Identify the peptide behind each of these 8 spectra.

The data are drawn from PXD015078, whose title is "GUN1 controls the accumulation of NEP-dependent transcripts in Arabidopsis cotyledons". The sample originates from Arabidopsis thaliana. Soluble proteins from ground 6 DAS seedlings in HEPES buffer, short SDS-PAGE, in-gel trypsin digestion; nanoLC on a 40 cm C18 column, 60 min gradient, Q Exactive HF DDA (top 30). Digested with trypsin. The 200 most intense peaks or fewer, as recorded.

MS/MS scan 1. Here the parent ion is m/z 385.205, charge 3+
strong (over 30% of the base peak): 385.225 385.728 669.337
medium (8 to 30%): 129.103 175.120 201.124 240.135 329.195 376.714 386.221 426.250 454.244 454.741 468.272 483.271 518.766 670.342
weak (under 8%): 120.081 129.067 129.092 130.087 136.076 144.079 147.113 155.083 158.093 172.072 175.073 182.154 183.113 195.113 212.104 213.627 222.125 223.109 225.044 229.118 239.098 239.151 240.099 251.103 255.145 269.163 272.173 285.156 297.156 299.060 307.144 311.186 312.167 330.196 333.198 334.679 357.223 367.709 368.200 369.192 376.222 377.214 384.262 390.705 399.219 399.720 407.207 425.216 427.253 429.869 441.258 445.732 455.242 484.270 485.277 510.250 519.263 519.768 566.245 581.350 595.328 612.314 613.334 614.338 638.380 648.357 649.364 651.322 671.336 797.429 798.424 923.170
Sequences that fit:
- VEQKGEGPGPR (prob. 99%)
Theoretical neutral mass: 1152.5887 Da | Residues whose order the peaks leave open: V1-E2
Fragment ions: int(GP) at 155.083, y1-NH3 at 158.093, y1 at 175.120, a2 at 201.124, int(GPG) at 212.104, y4++ at 213.627, b2 at 229.118, y2-NH3 at 255.145, y2 at 272.173, y3-H2O at 311.186, y3-NH3 at 312.167, y3 at 329.195, y3 isotope at 330.196, y8-NH3++ at 390.705, y8++ at 399.219, y8++ isotope at 399.720, y4 at 426.250, y4 isotope at 427.253, y9-H2O++ at 454.244, y5 at 483.271, y5 isotope at 484.270, y5 2nd isotope at 485.277, y10-H2O++ at 518.766, y10-H2O++ isotope at 519.263, y10-H2O++ 2nd isotope at 519.768, y6 at 612.314, y7-H2O at 651.322, y7 at 669.337, y7 isotope at 670.342, b6 at 671.336, y8 at 797.429

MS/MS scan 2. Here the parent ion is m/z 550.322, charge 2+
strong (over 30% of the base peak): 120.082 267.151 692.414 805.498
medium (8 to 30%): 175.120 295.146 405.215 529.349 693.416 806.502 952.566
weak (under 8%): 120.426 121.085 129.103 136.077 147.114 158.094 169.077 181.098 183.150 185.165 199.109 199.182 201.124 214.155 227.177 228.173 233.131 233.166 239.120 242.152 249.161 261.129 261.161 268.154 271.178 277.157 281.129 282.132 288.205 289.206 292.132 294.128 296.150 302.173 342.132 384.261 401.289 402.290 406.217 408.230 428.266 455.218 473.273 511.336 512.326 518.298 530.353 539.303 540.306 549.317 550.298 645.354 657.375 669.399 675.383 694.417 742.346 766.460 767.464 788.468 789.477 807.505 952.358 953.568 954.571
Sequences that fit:
- FFLYQLLR (prob. 99%)
Theoretical neutral mass: 1098.6226 Da | Residues whose order the peaks leave open: none
Fragment ions: imm(F) at 120.082, imm(F) isotope at 121.085, imm(Y) at 136.077, y1-NH3 at 158.094, y1 at 175.120, int(LL-CO) at 199.182, int(QL-CO) at 214.155, int(LL) at 227.177, int(FL-CO) at 233.166, int(QL) at 242.152, int(LY-CO) at 249.161, int(FL) at 261.161, a2 at 267.151, a2 isotope at 268.154, y2-NH3 at 271.178, int(LY) at 277.157, y2 at 288.205, y2 isotope at 289.206, int(YQ) at 292.132, b2 at 295.146, b2 isotope at 296.150, y3-NH3 at 384.261, y3 at 401.289, y3 isotope at 402.290, int(LYQ) at 405.215, int(LYQ) isotope at 406.217, b3 at 408.230, y4-H2O at 511.336, y4-NH3 at 512.326, int(LYQL) at 518.298, y4 at 529.349, y4 isotope at 530.353, y5-NH3 at 675.383, y5 at 692.414, y5 isotope at 693.416, y5 2nd isotope at 694.417, y6-NH3 at 788.468, y6-NH3 isotope at 789.477, y6 at 805.498, y6 isotope at 806.502, y6 2nd isotope at 807.505, y7 at 952.566, y7 isotope at 953.568, y7 2nd isotope at 954.571

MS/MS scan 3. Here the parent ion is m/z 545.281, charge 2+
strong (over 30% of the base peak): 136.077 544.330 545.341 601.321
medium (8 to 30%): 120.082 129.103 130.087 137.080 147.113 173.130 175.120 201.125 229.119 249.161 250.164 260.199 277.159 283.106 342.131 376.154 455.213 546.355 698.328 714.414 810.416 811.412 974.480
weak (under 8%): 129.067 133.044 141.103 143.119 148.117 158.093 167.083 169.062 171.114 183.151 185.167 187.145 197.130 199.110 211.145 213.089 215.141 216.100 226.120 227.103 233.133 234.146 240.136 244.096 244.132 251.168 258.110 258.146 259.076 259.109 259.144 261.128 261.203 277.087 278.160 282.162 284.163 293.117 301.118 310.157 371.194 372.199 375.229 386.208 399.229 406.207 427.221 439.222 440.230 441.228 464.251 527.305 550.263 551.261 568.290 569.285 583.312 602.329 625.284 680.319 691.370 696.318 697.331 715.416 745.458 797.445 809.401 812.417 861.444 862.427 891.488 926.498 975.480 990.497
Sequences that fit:
- VEM[Oxidation]LPEDLK (prob. 99%)
Theoretical neutral mass: 1088.5424 Da | Residues whose order the peaks leave open: P5-E6
Fragment ions: y1-H2O at 129.103, y1-NH3 at 130.087, y1 at 147.113, y1 isotope at 148.117, a2 at 201.125, b2 at 229.119, y2 at 260.199, y2 isotope at 261.203, int(PED) at 342.131, y3 at 375.229, b3 at 376.154, int(LPED) at 455.213, b5-H2O at 568.290, y5-H2O at 583.312, y5 at 601.321, y5 isotope at 602.329, b6-H2O at 697.331, y6 at 714.414, y6 isotope at 715.416, y7-CH4SO at 797.445, y7 at 861.444, y8 at 990.497

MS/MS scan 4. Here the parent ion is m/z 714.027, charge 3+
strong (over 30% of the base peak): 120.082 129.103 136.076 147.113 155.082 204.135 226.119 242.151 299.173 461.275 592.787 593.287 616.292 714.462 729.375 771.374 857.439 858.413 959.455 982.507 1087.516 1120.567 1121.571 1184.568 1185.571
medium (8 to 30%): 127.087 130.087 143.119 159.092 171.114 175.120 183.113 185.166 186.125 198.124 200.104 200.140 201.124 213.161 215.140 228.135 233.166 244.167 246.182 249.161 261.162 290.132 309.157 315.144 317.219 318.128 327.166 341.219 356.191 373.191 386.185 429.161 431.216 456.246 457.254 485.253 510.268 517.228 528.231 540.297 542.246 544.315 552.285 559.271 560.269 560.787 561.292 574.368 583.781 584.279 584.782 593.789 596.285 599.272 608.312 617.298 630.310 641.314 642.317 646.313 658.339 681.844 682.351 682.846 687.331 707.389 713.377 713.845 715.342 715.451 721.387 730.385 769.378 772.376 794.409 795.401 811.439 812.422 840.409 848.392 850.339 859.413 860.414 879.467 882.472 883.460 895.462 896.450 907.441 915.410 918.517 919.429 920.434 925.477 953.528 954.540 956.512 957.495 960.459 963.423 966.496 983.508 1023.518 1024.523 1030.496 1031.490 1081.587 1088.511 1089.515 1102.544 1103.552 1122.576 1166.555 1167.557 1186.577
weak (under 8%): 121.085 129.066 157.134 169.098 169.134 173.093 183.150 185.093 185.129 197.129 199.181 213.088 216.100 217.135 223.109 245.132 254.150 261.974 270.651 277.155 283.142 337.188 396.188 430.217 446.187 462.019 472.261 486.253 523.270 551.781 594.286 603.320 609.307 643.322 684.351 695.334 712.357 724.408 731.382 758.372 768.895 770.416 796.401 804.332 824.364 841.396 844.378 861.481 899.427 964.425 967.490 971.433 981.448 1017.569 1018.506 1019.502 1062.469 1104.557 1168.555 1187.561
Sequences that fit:
- VAQWMLQVPGATSYM[Oxidation]GSIGK (prob. 99%)
Theoretical neutral mass: 2139.0493 Da | Residues whose order the peaks leave open: V1-A2, G16-S17
Fragment ions: int(PG-CO) at 127.087, int(GA) at 129.066, y1-H2O at 129.103, y1-NH3 at 130.087, imm(Y) at 136.076, a2 at 143.119, y1 at 147.113, int(PG) at 155.082, imm(W) at 159.092, int(VP-CO) at 169.134, b2 at 171.114, int(AT) at 173.093, int(SI-H2O) at 183.113, y2-H2O at 186.125, int(VP) at 197.129, int(AQ) at 200.104, int(QV-CO) at 200.140, int(SI) at 201.124, y2 at 204.135, int(PGA) at 226.119, int(QV) at 228.135, int(LQ) at 242.151, int(ML) at 245.132, int(VPG) at 254.150, int(WM-CO) at 290.132, b3 at 299.173, int(QW) at 315.144, y3 at 317.219, int(WM) at 318.128, int(PGAT) at 327.166, int(LQV) at 341.219, int(MLQ) at 373.191, int(AQW) at 386.185, int(WML) at 431.216, int(QWM) at 446.187, y5 at 461.275, int(MLQV) at 472.261, b4 at 485.253, b4 isotope at 486.253, int(AQWM) at 517.228, y6-CH4SO at 544.315, int(QWML) at 559.271, int(QWML) isotope at 560.269, y12-CH4SO++ at 560.787, y12-CH4SO++ isotope at 561.292, y12-H2O++ at 583.781, y12-H2O++ isotope at 584.279, y12-H2O++ 2nd isotope at 584.782, y12++ at 592.787, y12++ isotope at 593.287, y12++ 2nd isotope at 593.789, y12++ 3rd isotope at 594.286, b5-NH3 at 599.272, y6 at 608.312, b5 at 616.292, b5 isotope at 617.298, b6-NH3 at 712.357, b6 at 729.375, b6 isotope at 730.385, b6 2nd isotope at 731.382, y7 at 771.374, y7 isotope at 772.376, y8-CH4SO at 794.409, b7-NH3 at 840.409, b7 at 857.439, y8 at 858.413, y8 isotope at 859.413, y8 2nd isotope at 860.414, y9-CH4SO at 895.462, b8 at 956.512, y9 at 959.455, y9 isotope at 960.459, y10-CH4SO at 966.496, y11-CH4SO at 1023.518, y11-CH4SO isotope at 1024.523, y10 at 1030.496, y11 at 1087.516, y11 isotope at 1088.511, y11 2nd isotope at 1089.515, y12-CH4SO at 1120.567, y12-CH4SO isotope at 1121.571, y12-CH4SO 2nd isotope at 1122.576, y12-H2O at 1166.555, y12-H2O isotope at 1167.557, y12-H2O 2nd isotope at 1168.555, y12 at 1184.568, y12 isotope at 1185.571, y12 2nd isotope at 1186.577

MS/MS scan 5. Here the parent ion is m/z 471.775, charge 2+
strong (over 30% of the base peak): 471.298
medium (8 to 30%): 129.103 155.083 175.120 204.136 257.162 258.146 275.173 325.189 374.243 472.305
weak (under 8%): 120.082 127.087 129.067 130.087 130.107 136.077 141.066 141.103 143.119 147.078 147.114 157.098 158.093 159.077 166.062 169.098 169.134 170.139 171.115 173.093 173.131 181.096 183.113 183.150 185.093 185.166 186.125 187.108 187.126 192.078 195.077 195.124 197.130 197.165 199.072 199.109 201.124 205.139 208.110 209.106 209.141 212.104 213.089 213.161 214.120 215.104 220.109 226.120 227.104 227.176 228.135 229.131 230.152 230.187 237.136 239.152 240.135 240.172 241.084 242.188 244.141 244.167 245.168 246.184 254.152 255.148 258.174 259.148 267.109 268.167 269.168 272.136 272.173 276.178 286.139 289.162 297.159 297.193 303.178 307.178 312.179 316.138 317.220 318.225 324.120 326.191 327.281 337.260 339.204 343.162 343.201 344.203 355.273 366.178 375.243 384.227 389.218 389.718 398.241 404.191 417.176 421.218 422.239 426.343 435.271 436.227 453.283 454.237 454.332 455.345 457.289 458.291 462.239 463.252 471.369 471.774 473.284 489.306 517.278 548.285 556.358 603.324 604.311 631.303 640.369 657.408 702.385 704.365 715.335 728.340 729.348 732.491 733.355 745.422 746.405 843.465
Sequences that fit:
- VDATVGKPR (prob. 90%)
Theoretical neutral mass: 941.5294 Da | Residues whose order the peaks leave open: G6-K7
Fragment ions: y1-NH3 at 158.093, y1 at 175.120, a2 at 187.108, b2 at 215.104, y2-NH3 at 255.148, a3 at 258.146, a3 isotope at 259.148, y2 at 272.173, b3 at 286.139, y8++ at 422.239, y4 at 457.289, y4 isotope at 458.291, precursor++ at 471.774, y5 at 556.358, y6 at 657.408, y8 at 843.465

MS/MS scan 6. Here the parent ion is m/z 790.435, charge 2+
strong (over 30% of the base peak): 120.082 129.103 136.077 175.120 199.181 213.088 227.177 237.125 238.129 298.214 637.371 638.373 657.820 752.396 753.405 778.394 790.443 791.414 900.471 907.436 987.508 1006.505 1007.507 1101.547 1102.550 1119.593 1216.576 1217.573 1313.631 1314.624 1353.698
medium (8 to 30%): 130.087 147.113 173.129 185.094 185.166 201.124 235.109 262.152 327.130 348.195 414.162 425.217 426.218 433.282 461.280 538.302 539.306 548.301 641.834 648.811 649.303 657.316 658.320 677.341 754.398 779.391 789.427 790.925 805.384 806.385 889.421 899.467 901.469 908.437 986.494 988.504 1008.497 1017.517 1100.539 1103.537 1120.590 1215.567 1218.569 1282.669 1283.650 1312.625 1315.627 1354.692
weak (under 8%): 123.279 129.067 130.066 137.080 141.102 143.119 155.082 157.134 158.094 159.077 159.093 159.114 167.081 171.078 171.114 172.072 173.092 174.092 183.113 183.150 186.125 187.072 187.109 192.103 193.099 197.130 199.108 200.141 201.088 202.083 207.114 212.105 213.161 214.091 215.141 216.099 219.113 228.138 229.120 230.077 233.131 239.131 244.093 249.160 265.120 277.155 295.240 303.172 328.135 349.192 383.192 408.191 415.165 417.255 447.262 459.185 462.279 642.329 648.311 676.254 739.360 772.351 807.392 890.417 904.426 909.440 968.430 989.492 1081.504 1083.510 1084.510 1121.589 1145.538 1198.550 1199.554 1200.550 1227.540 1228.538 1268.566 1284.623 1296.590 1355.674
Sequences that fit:
- LLAYLVETEMNKR (prob. 99%)
Theoretical neutral mass: 1578.8440 Da | Residues whose order the peaks leave open: N11-K12
Fragment ions: imm(Y) at 136.077, imm(Y) isotope at 137.080, y1-NH3 at 158.094, y1 at 175.120, a2 at 199.181, b2 at 227.177, b3 at 298.214, int(LAY) at 348.195, y3 at 417.255, a4 at 433.282, int(AYLV) at 447.262, b4 at 461.280, b4 isotope at 462.279, y4 at 548.301, y10++ at 641.834, y5 at 677.341, y6 at 778.394, y6 isotope at 779.391, y7-H2O at 889.421, y7-H2O isotope at 890.417, y7 at 907.436, y7 isotope at 908.437, y7 2nd isotope at 909.440, y8-NH3 at 989.492, y8 at 1006.505, y8 isotope at 1007.507, y9 at 1119.593, y9 isotope at 1120.590, y9 2nd isotope at 1121.589, y10 at 1282.669, y11 at 1353.698, y11 isotope at 1354.692

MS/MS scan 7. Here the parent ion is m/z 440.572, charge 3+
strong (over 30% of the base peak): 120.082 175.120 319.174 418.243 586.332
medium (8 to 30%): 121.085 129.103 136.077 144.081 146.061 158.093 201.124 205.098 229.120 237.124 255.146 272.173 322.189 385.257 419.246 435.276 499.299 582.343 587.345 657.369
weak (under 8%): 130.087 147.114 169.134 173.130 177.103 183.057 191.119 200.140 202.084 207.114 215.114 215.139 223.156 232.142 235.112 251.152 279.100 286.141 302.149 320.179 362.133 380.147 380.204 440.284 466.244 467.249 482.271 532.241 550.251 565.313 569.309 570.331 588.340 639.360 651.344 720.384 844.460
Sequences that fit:
- TYDLGLASNLPR (prob. 99%)
Theoretical neutral mass: 1318.6881 Da | Residues whose order the peaks leave open: T1-D3, L4-G5
Fragment ions: imm(Y) at 136.077, y1-NH3 at 158.093, y1 at 175.120, a2 at 237.124, y2-NH3 at 255.146, y2 at 272.173, int(DLG) at 286.141, b3-H2O at 362.133, b3 at 380.147, y3 at 385.257, y4-NH3 at 482.271, y4 at 499.299, b5-H2O at 532.241, b5 at 550.251, y5-NH3 at 569.309, y5 at 586.332, y6-H2O at 639.360, y6 at 657.369

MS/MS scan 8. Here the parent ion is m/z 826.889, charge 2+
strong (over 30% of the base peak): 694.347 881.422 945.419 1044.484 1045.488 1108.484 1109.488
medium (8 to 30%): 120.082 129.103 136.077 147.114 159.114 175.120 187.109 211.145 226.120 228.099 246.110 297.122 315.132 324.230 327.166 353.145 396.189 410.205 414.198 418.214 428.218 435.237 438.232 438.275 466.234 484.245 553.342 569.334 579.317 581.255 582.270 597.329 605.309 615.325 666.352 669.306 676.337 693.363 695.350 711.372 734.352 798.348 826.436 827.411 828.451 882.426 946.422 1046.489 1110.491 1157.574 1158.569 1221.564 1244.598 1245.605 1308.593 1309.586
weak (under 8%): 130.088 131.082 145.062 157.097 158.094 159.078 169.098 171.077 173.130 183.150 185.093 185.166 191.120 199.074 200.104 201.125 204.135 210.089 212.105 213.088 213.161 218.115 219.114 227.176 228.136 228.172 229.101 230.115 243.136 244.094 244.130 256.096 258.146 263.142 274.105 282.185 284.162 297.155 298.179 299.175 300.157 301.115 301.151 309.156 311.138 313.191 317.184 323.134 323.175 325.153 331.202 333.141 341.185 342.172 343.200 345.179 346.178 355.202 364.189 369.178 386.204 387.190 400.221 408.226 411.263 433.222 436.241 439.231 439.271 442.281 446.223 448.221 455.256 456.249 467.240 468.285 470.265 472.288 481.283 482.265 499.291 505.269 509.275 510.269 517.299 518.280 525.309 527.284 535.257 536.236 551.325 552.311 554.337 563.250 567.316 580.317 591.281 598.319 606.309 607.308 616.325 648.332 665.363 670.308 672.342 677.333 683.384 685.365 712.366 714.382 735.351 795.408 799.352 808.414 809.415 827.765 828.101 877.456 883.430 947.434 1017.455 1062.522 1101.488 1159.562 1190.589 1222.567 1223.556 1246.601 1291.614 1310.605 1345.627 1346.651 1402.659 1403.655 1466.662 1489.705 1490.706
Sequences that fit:
- VSGTSIYFESM[Oxidation]PYR (prob. 99%)
Theoretical neutral mass: 1651.7552 Da | Residues whose order the peaks leave open: V1-S2, P12-Y13
Fragment ions: imm(F) at 120.082, imm(Y) at 136.077, y1-NH3 at 158.094, a2 at 159.114, b2-H2O at 169.098, y1 at 175.120, b2 at 187.109, b3-H2O at 226.120, int(SGT-H2O) at 228.099, int(SGT-H2O) isotope at 229.101, b3 at 244.130, int(SGT) at 246.110, a4 at 317.184, b4-H2O at 327.166, int(SGTS) at 333.141, b4 at 345.179, int(SIY-H2O) at 346.178, int(SIY) at 364.189, b5-H2O at 414.198, y3-NH3 at 418.214, y3 at 435.237, y3 isotope at 436.241, b6-H2O at 527.284, y4 at 582.270, y5-CH4SO at 605.309, y5-CH4SO isotope at 606.309, y5-CH4SO 2nd isotope at 607.308, y5 at 669.306, y5 isotope at 670.308, y6-CH4SO at 734.352, y6-CH4SO isotope at 735.351, y6 at 798.348, y6 isotope at 799.352, y7-CH4SO at 881.422, y7-CH4SO isotope at 882.426, y7-CH4SO 2nd isotope at 883.430, y7 at 945.419, y7 isotope at 946.422, y8-CH4SO at 1044.484, y8-CH4SO isotope at 1045.488, y8-CH4SO 2nd isotope at 1046.489, y8 at 1108.484, y8 isotope at 1109.488, y8 2nd isotope at 1110.491, y9-CH4SO at 1157.574, y9-CH4SO isotope at 1158.569, y9 at 1221.564, y9 isotope at 1222.567, y10-CH4SO at 1244.598, y10-CH4SO isotope at 1245.605, y10-CH4SO 2nd isotope at 1246.601, y10 at 1308.593, y10 isotope at 1309.586, y12 at 1466.662, y13-CH4SO at 1489.705, y13-CH4SO isotope at 1490.706